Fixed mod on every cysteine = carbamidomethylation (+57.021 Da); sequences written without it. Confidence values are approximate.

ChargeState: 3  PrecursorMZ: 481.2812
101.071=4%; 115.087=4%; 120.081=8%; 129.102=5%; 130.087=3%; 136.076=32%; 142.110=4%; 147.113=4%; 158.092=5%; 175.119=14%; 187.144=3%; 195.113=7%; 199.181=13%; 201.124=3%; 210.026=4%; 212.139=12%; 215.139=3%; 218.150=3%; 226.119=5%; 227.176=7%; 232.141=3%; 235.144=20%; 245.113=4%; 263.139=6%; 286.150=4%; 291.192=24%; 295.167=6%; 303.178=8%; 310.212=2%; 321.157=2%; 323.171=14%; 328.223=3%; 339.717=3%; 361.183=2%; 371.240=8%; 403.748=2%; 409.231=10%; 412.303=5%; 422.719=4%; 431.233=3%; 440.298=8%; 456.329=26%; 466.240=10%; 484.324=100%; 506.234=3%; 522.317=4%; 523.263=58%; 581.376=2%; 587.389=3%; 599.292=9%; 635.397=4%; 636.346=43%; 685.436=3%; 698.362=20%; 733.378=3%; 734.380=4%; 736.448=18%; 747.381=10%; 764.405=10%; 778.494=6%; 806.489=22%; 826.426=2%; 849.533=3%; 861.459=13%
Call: RLTIPPQLGYGAR
Match confidence: 99%
Calculated monoisotopic mass: 1440.8201 Da | Intensity explained: 69% | Species: Burkholderia thailandensis | Precursor neutral mass: 1440.822 Da
Peak identities:
* 101.071 = Imm-Q
* 136.076 = Imm-Y
* 158.092 = y1-NH3+
* 175.119 = y1+
* 187.144 = LT-CO internal
* 195.113 = PP internal
* 215.139 = LT internal
* 226.119 = PQ internal
* 286.150 = y3-NH3+
* 291.192 = b5++
* 303.178 = y3+
* 310.212 = LTI-H2O internal
* 323.171 = PPQ internal
* 328.223 = LTI internal
* 339.717 = b6++
* 371.240 = b3+
* 403.748 = b7++
* 422.719 = y8-NH3++
* 431.233 = y8++
* 456.329 = a4+
* 466.240 = y4+
* 484.324 = b4+
* 506.234 = y5-NH3+
* 523.263 = y5+
* 581.376 = b5+
* 636.346 = y6+
* 747.381 = y7-NH3+
* 764.405 = y7+
* 778.494 = a7+
* 806.489 = b7+
* 861.459 = y8+

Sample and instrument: Species in the dataset: Homo sapiens and Burkholderia thailandensis. Sample details: extract: total lysate (input); fraction: gel band 10. The enzyme used for digestion was trypsin. Recorded on Q Exactive.